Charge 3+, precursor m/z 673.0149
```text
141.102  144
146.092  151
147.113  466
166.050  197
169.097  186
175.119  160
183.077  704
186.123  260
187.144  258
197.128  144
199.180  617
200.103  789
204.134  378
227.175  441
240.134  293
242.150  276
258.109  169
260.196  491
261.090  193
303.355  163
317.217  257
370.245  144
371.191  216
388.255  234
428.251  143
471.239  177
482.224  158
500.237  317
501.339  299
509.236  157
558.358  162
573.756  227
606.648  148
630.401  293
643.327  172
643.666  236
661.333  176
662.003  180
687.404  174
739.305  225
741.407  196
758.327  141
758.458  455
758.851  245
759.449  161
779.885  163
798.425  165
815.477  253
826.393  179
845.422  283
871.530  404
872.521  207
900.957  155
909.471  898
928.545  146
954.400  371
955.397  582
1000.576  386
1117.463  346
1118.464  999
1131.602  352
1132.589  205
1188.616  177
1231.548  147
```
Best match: AQKD[Carbamidomethyl]EEKMEIQEIQLK (less likely); or AQKDEE[Carbamidomethyl]KMEIQEIQLK (less likely); or AQKDE[Carbamidomethyl]EKMEIQEIQLK (less likely); or AQK[Carbamidomethyl]DEEKMEIQEIQLK (less likely)
Neutral mass: 2016.023 Da
Fragment ions (first sequence): 147.11 y1, 183.08 b2-NH3, 200.10 b2, 260.20 y2, 370.25 y3-H2O, 371.19 int EIQ, 388.26 y3, 500.24 int EIQE, 501.34 y4, 509.24 b8^2, 573.76 b9^2, 606.65 y14^3, 741.41 y6-NH3, 758.33 b6, 758.85 b12^2, 845.42 y13^2, 871.53 y7, 900.96 y14-NH3^2, 909.47 y14^2, 1000.58 y8, 1131.60 y9

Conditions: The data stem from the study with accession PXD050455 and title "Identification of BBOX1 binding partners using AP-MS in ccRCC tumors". The sample is from Homo sapiens. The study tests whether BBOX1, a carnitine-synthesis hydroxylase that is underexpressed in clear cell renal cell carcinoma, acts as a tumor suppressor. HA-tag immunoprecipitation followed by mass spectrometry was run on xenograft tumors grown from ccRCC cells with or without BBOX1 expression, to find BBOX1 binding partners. Sample conditions: material: cell-derived xenograft tumor; extract: HA-agarose immunoprecipitate, tryptic digest. The enzyme used for digestion was trypsin. Recorded with HCD fragmentation (instrument: Q Exactive HF).